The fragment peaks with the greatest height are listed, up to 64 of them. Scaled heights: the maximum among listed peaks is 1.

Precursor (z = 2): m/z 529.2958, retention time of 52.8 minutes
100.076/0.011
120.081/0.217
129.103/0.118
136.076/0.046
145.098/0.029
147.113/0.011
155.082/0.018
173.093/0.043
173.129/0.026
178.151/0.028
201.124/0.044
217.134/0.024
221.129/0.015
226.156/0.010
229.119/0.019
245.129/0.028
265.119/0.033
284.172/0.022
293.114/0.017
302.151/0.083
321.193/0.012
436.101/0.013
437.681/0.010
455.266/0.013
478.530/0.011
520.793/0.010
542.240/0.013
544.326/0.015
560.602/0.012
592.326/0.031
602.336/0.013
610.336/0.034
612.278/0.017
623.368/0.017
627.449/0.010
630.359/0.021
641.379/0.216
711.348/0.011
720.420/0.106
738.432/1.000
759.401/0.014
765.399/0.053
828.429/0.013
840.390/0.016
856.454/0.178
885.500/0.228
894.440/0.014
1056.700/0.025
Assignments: 147.113 is y1, 284.172 is y2, 544.326 is y4, 641.379 is y5, 321.193 is y5^2, 738.432 is y6, 885.500 is y7, 173.093 is b2, 129.103 is y1-H2O, 155.082 is b2-H2O, 302.151 is b3-H2O, 145.098 is a2, 217.134 is internal FP-CO, 245.129 is internal FP, 455.266 is internal PPFL, 592.326 is internal PPFLH, 120.081 is imm(F)
First choice: ATFPPFLHK 0.99
Theoretical neutral mass: 1056.5757 Da; Mass error: +1.3 ppm; Matched intensity: 71%; Cleavages seen: 6 of 8; Protein: Protein unc-79 homolog (UNC79, Q9P2D8); Residues: 183-191; Taxon: Homo sapiens; Residues the ladder does not order: A1-T2, F6-L7

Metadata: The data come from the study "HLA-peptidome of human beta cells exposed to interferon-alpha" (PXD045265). Sample: Homo sapiens. Sample details: strain: ECN90 beta-cell line; material: pancreatic beta cells; treatment: interferon-alpha; fraction: odd HPLC fractions pool. No digest: the peptides were measured without adding a protease. Note that the instrument was Q Exactive HF.